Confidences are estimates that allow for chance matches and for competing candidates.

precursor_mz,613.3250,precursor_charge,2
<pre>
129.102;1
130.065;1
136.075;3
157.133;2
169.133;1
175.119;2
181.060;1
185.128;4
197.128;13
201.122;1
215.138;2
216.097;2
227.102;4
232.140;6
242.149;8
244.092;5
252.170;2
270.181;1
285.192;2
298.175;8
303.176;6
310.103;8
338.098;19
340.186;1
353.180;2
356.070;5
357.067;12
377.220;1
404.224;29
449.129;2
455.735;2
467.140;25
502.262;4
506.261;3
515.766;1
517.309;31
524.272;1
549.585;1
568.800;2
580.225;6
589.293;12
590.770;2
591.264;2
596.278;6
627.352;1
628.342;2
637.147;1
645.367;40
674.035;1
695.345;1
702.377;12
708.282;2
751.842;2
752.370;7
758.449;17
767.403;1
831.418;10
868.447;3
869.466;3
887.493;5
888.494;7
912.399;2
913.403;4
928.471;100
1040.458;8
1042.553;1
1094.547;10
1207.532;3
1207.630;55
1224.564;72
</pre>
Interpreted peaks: y1 175.119, y4 502.262, y5 589.293, y6 702.377, y7 831.418, y8 928.471, b2 197.128, b3 298.175, b5 524.272, y8-H2O^2 455.735, b4-H2O 377.220, b5-H2O 506.261, a2 169.133, a3 270.181, PEL internal 340.186
Best hit: [+26.0157]-LGTPELSPTER
Assignment confidence: leaning, 80%
Measured neutral mass: 1224.635 Da

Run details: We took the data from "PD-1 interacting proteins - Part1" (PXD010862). The sample analysed here came from Mus musculus. Experimental condition: material: CD4+ effector T cells; extract: Strep-Tactin affinity purification of PD-1 complexes. Enzyme used for proteolysis: trypsin. MS instrument: Orbitrap Fusion Lumos. Charge deconvolution was applied to those fragments whose charge was readable.